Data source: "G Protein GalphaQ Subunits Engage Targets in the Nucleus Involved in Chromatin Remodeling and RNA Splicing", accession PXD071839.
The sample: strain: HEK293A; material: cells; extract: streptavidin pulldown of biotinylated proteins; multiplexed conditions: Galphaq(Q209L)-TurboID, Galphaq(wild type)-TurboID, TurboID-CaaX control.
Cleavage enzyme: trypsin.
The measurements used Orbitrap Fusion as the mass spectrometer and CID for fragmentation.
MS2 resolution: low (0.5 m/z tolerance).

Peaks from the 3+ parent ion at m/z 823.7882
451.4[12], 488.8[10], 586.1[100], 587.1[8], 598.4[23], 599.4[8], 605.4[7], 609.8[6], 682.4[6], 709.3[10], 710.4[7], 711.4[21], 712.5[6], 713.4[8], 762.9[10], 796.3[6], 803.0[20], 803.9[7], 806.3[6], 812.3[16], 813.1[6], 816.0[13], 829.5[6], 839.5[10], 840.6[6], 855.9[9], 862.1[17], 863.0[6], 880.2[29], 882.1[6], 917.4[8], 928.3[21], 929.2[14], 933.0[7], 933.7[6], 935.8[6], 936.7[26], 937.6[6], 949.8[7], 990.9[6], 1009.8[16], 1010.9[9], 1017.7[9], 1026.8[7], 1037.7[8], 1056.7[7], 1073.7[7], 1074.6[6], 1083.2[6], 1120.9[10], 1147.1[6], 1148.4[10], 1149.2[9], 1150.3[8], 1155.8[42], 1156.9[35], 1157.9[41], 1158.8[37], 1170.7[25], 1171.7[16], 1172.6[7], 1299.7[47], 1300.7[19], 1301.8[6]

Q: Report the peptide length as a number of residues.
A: 15 residues long.

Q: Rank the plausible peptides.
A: [+304.2071]-MVFFVQNEPPHQIFK[+304.2071] (prob. 99%)

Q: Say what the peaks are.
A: y(1) (451.4) | y(2) (598.4) | y(3) (711.4) | y(4) (839.5) | y(5)^2 (488.8) | y(6) (1073.7) | y(14)^2 (1017.7) | b(3) (682.4) | b(4) (829.5) | b(11)^2 (816.0) | b(12)^2 (880.2) | b(13)^2 (936.7) | y(7)^2 or b(7)^2 (586.1) | y(7) or b(7) (1170.7) | y(8) or b(8) (1299.7) | y(2) 13C (599.4) | y(3) 13C (712.5) | y(4) 13C (840.6) | y(6) 13C (1074.6)